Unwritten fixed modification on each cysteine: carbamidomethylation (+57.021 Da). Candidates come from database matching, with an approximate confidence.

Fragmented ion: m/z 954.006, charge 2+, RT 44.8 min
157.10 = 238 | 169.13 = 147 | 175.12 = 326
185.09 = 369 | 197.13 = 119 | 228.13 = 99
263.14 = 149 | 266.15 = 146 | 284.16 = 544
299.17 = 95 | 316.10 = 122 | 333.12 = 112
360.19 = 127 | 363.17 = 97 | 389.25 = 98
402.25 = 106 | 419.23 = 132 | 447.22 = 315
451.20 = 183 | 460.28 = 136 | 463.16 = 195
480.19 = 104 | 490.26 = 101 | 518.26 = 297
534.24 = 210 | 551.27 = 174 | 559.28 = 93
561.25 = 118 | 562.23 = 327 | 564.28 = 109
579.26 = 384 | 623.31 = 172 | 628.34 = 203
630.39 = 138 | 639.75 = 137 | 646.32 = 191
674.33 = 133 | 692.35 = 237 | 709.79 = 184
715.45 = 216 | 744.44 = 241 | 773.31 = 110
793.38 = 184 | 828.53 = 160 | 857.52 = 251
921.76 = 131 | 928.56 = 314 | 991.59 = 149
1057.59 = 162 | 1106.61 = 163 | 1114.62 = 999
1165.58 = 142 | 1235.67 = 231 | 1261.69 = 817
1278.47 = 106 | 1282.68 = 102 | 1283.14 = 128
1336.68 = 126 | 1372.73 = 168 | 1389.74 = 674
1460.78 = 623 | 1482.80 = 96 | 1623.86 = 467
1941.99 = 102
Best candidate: SPVYAQFGEALNGLATIR (0.99)
Calculated mass: 1905.9949 Da
Share of listed intensity explained: 63%
Bond coverage: 14 of 17
Precursor neutral mass: 1905.997 Da
Stretches of unproven order: S1-P2, G13-L14, T16-I17
Interpreted peaks: 157.10 a2; 169.13 int PV-CO; 175.12 y1; 185.09 b2; 197.13 int PV; 228.13 int LN; 263.14 int VY; 266.15 b3-H2O; 284.16 b3; 299.17 int ALN; 360.19 int PVY; 363.17 int YAQ; 389.25 y3; 419.23 a4; 447.22 b4; 460.28 y4; 490.26 a5; 518.26 b5; 559.28 int PVYAQ; 630.39 y6; 646.32 b6; 744.44 y7; 793.38 b7; 857.52 y8; 928.56 y9; 1057.59 y10; 1114.62 y11; 1261.69 y12; 1372.73 y13-NH3; 1389.74 y13; 1460.78 y14; 1623.86 y15

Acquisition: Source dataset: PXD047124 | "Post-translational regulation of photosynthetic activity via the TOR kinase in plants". organism=Nicotiana benthamiana. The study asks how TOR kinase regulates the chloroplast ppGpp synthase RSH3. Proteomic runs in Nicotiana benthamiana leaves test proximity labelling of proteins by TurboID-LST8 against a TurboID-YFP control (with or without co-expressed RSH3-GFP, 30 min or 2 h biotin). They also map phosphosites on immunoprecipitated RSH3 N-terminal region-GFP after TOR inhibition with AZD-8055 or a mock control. The sample: material: leaf; treatment: biotin labelling; extract: streptavidin enrichment of biotinylated proteins. enzyme=trypsin. Recorded with HCD fragmentation (instrument: Q Exactive).